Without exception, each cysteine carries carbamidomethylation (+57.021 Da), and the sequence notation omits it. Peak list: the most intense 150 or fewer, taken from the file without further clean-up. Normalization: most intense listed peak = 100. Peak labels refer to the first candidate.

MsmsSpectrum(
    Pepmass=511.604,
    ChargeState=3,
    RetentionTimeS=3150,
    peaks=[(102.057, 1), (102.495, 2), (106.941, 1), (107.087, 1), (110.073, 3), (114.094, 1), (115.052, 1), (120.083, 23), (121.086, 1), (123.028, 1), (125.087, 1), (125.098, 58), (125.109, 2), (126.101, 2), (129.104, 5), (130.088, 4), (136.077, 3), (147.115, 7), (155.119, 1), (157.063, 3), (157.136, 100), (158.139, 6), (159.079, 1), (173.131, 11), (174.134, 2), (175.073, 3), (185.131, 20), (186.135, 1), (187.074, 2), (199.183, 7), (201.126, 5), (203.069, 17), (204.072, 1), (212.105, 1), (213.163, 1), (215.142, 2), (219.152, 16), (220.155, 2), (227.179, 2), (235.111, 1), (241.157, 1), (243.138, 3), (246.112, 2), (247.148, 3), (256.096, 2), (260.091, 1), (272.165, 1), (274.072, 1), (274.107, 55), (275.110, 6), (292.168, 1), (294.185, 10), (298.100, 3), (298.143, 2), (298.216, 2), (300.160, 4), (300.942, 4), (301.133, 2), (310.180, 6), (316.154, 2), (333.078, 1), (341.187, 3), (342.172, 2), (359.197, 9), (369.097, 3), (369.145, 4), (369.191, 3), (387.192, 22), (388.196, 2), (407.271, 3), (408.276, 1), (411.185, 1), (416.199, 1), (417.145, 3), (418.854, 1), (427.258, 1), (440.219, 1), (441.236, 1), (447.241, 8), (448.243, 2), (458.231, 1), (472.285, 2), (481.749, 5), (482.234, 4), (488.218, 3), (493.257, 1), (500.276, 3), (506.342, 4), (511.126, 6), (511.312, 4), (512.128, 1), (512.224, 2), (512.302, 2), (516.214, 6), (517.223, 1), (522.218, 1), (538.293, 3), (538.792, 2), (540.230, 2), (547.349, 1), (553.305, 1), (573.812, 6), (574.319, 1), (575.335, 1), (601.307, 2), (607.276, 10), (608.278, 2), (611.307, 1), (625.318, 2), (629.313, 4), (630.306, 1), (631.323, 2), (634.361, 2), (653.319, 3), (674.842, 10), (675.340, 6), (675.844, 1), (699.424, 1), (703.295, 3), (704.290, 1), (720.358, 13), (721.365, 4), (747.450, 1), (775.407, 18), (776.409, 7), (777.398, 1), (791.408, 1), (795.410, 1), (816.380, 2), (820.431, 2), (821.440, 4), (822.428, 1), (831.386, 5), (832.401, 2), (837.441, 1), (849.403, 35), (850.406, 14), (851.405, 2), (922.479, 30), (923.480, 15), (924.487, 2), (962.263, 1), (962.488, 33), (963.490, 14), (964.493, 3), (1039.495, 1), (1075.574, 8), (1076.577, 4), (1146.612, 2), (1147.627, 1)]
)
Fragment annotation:
102.057 imm. E
110.073 imm. H
129.104 y1-18
130.088 y1-17
136.077 imm. Y
147.115 y1
157.136 a2
158.139 a2 iso1
159.079 internal DA-28
173.131 internal IS-28
174.134 internal IS-28 iso1
175.073 internal SD-28
185.131 b2
186.135 b2 iso1
187.074 internal DA
199.183 internal LI-28
201.126 internal IS
203.069 internal SD
204.072 internal SD iso1
215.142 internal IE-28
227.179 internal LI
243.138 internal IE
256.096 internal SDA-18
272.165 b3
274.107 internal SDA
275.110 internal SDA iso1
292.168 y2-18
298.100 internal CH
298.143 internal ISD-18
298.216 internal ALI
300.160 internal DAL
301.133 internal HY
310.180 y2
316.154 internal ISD
359.197 a4
387.192 b4
388.196 b4 iso1
411.185 internal LCH
416.199 y6-18^2
427.258 internal ALIE
440.219 b5-18
447.241 y3
448.243 y3 iso1
458.231 b5
481.749 y7^2
538.293 y8^2
538.792 y8^2 iso1
540.230 internal ELCH
553.305 b6-18
573.812 y9^2
574.319 y9^2 iso1
607.276 y4
608.278 y4 iso1
631.323 y10^2
674.842 y11^2
675.340 y11^2 iso1
675.844 y11^2 iso2
720.358 y5
721.365 y5 iso1
831.386 y6-18
849.403 y6
850.406 y6 iso1
851.405 y6 iso2
962.488 y7
963.490 y7 iso1
964.493 y7 iso2
1075.574 y8
1076.577 y8 iso1
1146.612 y9
First choice: AISDALIELCHYK
Confidence in the match: 99%
Modifications: only the fixed ones
Chemical formula: C68H109N17O21S
Theoretical neutral mass: 1531.7705 Da
Matched intensity: 62%
Backbone bonds with an ion: 11 of 12
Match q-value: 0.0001
From protein: TetR/AcrR family transcriptional regulator (RAK27_11640, A0AAW9K0B7)
Taxon: Carnobacterium maltaromaticum
Order not shown by the fragments: A1-I2

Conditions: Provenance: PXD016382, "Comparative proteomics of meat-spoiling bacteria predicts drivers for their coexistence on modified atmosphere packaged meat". Sample conditions: material: bacterial cells; medium: meat simulation medium; time: exponential growth phase. The proteins underwent trypsin digestion. Fragmentation by HCD; spectra measured on Q Exactive HF-X.